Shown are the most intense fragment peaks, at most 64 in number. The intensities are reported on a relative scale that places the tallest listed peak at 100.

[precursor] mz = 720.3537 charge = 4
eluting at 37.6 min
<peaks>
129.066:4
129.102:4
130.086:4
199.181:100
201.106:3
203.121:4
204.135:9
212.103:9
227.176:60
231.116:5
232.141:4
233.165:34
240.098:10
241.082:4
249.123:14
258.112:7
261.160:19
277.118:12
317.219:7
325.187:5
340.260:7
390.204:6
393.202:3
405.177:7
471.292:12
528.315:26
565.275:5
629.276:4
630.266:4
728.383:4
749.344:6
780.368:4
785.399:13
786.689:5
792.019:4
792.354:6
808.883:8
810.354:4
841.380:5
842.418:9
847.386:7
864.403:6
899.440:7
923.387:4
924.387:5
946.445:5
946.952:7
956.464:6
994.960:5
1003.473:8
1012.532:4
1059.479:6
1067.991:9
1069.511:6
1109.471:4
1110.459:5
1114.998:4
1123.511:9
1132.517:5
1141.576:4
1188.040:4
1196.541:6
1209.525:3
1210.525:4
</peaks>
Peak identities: 471.292: y4, 728.383: y6 +PC[Carbamidomethyl], 785.399: y7 +G, 393.202: y7++, 899.440: y8 +N, 1012.532: y9 +L, 1141.576: y10 +E, 780.368: y13++ +HSH[Carbamidomethyl], 808.883: y14++ +G, 946.445: y16++ +FQ, 1003.473: y17++ +N, 1067.991: y18++ +E, 1196.541: y20++ +EQ, 227.176: b2 +II, 340.260: b3 +I, 129.102: y1-H2O, 130.086: y1-NH3, 864.403: y15-NH3++, 994.960: y17-NH3++, 1059.479: y18-NH3++, 1123.511: y19-NH3++, 199.181: a2, 212.103: internal PN, 233.165: internal IF-CO, 249.123: internal FE-CO, 261.160: internal IF, 277.118: internal FE, 325.187: internal PNL, 390.204: internal IFE, 405.177: internal FEQ, 946.952: y16++ iso1
Peptide candidates:
#1 IIIFEQENFQGHSH[Carbamidomethyl]ELNGPC[Carbamidomethyl]PNLK - 0.35
#2 IIIFEQENFQGH[Carbamidomethyl]SHELNGPC[Carbamidomethyl]PNLK - 0.30
Localization is not certain.
Measured neutral mass: 2877.386 Da

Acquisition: Sample organism: Homo sapiens. Lens regions homogenized and split into water-soluble, urea-soluble and urea-insoluble fractions; reduced, alkylated, trypsin-digested, STAGE-tip cleaned; nanoLC C18 90-min gradient, Q Exactive Plus, data-dependent HCD MS/MS. Recorded for this sample: material: lens fiber cells; extract: urea-insoluble fraction. Cleaved with trypsin. Precursors were fragmented using HCD.